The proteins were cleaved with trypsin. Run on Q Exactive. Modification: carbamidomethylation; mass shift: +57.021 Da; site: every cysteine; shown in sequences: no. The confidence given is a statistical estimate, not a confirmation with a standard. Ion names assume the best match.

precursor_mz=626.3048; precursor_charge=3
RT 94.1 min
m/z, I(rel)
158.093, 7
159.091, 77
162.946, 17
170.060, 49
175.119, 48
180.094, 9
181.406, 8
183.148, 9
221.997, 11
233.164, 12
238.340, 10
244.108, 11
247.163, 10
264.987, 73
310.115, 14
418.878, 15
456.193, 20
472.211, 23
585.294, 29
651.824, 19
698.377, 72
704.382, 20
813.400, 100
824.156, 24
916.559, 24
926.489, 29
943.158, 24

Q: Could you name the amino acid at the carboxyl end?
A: That is arginine (R).

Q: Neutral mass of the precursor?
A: 1875.893 Da [(m/z − 1.00728) × 3].

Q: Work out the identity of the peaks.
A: 175.119 y1, 472.211 y3, 585.294 y4, 698.377 y5, 813.400 y6, 926.489 y7, 244.108 b2, 158.093 y1-NH3, 159.091 imm. W

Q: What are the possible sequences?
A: {"WGTDESKFIDILCHR": "99%"}

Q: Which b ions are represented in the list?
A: b2.

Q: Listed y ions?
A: y1, y3, y4, y5, y6 and y7.